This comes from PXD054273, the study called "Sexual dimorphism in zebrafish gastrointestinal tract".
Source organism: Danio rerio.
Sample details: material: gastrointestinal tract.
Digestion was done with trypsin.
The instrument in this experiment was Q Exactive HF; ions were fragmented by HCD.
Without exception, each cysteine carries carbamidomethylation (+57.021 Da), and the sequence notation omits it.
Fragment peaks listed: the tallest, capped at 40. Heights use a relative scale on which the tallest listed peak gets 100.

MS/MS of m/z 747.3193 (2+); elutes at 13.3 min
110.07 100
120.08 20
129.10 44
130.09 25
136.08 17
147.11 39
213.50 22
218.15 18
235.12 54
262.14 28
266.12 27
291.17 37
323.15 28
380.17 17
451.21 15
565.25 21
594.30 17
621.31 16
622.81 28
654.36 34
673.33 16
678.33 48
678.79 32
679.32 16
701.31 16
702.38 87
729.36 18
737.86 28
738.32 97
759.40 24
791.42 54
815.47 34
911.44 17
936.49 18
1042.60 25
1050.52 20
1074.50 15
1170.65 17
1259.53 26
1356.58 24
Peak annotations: 110.07: immonium H, 120.08: immonium F, 129.10: y1-H2O, 130.09: y1-NH3, 136.08: immonium Y, 147.11: y1, 235.12: b2, 262.14: y2, 380.17: b3-H2O, 678.79: y11 2+, 738.32: p-H2O 2+, 1259.53: y10, 1356.58: y11
Sequences that fit:
1. HPYDNNTNFEDK (confidence 0.90)
Error: +1.4 ppm; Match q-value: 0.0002; Species: Danio rerio; Observed mass: 1492.624 Da; Order not shown by the fragments: Y3-E10